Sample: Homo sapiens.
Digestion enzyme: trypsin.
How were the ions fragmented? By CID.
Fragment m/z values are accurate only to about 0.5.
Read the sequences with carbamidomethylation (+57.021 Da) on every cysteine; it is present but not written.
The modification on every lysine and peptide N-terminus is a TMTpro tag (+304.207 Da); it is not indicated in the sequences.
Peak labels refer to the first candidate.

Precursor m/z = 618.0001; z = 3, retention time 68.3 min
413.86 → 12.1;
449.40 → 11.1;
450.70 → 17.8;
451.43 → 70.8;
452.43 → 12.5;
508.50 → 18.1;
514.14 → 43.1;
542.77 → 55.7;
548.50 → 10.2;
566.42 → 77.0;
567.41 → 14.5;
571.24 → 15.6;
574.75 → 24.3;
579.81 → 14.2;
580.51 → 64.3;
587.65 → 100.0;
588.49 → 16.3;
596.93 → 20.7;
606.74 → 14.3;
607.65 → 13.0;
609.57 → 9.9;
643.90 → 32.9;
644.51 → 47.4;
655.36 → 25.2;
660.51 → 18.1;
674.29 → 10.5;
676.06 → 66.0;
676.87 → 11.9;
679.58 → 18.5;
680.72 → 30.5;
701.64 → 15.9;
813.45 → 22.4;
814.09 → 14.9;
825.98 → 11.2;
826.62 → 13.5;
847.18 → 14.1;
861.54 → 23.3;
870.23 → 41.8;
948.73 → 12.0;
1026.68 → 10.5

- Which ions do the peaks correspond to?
  y1 +K	451.43
y2 +D	566.42
y4 +FL	826.62
b6(2+)	449.40
b9(2+) +EFL	643.90
y2-H2O	548.50
b5(2+) or y4(2+)	413.86
y6(2+) or b7(2+)	514.14
y7(2+) or b8(2+)	587.65
y3 or b4	679.58
y6 or b7	1026.68
y2 iso1	567.41

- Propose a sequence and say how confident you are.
  M[+15.9949]GIGM[+15.9949]AEFLDK [99%]